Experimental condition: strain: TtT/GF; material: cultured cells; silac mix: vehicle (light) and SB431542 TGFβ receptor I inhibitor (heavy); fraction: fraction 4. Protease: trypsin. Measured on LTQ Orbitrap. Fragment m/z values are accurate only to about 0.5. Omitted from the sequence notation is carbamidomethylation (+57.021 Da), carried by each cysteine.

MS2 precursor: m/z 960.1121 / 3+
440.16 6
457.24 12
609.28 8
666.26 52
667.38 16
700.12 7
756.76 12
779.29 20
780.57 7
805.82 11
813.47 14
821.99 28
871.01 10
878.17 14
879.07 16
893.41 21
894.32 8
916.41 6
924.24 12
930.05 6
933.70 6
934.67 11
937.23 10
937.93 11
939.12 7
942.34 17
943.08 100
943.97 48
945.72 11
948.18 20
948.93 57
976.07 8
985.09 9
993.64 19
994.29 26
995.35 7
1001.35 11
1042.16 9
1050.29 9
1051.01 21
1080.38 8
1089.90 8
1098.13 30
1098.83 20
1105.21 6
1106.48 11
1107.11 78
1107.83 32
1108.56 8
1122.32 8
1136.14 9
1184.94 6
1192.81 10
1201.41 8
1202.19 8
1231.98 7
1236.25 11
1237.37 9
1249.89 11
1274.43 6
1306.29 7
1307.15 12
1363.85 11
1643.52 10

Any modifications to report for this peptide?
Yes; a heavy SILAC label on K25.

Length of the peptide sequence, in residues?
25 residues long.

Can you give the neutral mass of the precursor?
The neutral mass is 2877.314 Da, from (m/z − 1.00728) × 3.

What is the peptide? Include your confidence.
{"NPGIQVHEDYDCTLNQTNIGNNNNK(+6)": "99%"}

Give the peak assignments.
y5 or b6: 609.28
y6: 666.26
y6 iso1: 667.38
y7: 779.29
y14++: 805.82
b14++: 821.99
b15++: 879.07
y8: 893.41
y8 iso1: 894.32
b16++: 943.08
b17++ or y17-H2O++: 993.64
y9: 994.29
y9 iso1: 995.35
b18++: 1050.29
b19-H2O++: 1098.13
b19++: 1107.11
y10: 1122.32
y20++: 1184.94
b21++: 1192.81
y11: 1236.25
y11 iso1: 1237.37
b22++: 1249.89
b24++: 1363.85